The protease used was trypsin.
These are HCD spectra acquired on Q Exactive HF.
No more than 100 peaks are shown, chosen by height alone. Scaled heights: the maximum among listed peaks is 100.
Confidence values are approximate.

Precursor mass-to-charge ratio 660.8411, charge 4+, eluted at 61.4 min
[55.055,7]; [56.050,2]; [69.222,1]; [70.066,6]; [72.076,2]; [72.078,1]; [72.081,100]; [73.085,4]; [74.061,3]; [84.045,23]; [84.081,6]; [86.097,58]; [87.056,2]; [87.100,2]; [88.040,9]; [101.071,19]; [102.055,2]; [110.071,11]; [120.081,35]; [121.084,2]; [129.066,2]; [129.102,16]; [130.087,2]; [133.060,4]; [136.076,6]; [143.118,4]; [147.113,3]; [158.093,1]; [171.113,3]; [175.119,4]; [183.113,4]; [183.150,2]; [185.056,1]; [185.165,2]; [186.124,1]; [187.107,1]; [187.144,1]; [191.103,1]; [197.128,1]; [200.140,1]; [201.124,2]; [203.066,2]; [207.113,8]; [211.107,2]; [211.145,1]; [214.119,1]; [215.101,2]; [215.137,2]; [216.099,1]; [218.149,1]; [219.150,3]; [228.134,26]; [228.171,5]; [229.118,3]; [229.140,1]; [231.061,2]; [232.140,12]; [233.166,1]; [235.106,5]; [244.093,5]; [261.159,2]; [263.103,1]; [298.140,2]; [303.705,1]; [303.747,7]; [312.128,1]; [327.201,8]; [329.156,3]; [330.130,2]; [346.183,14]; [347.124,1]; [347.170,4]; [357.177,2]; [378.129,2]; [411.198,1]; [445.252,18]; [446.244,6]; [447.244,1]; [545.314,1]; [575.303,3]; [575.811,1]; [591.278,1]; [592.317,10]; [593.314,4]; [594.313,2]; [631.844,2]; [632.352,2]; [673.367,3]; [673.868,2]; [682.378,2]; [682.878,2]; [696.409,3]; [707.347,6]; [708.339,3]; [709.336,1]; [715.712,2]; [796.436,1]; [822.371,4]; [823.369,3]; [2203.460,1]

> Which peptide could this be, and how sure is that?
LNVKPLMSHELTLDQVDDFVNGR
Confidence: firm

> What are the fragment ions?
{"70.066": "imm P", "72.081": "imm V", "73.085": "imm V+i", "74.061": "imm T", "84.045": "imm E-18", "84.081": "imm K-17", "86.097": "imm L/I", "87.056": "imm N", "87.100": "imm L/I+i", "88.040": "imm D", "101.071": "imm Q", "102.055": "imm E", "110.071": "imm H", "120.081": "imm F", "121.084": "imm F+i", "158.093": "y1-17", "175.119": "y1", "183.150": "int. PL-28", "186.124": "int. NV-28", "187.107": "int. VD-28", "187.144": "int. LT-28", "197.128": "int. LT-18", "200.140": "a2", "201.124": "int. LD-28", "203.066": "int. DD-28", "211.107": "b2-17", "211.145": "int. PL", "214.119": "int. NV", "215.101": "int. VD", "215.137": "int. LT", "216.099": "int. DQ-28", "219.150": "b4-18^2", "228.134": "b2", "228.171": "int. VK", "229.118": "int. LD", "229.140": "b2+i", "231.061": "int. DD", "232.140": "y2", "235.106": "int. DF-28", "244.093": "int. DQ", "263.103": "int. DF", "327.201": "b3", "329.156": "y3-17", "330.130": "int. VDD", "346.183": "y3", "357.177": "int. LDQ", "378.129": "int. DDF", "445.252": "y4", "575.303": "b10^2", "592.317": "y5", "631.844": "b11^2", "673.367": "b12-18^2", "673.868": "b12-18^2+i", "682.378": "b12^2", "682.878": "b12^2+i", "707.347": "y6", "796.436": "b14^2", "822.371": "y7", "823.369": "y7+i"}

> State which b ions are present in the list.
b2, b3, b10, b11, b12 and b14.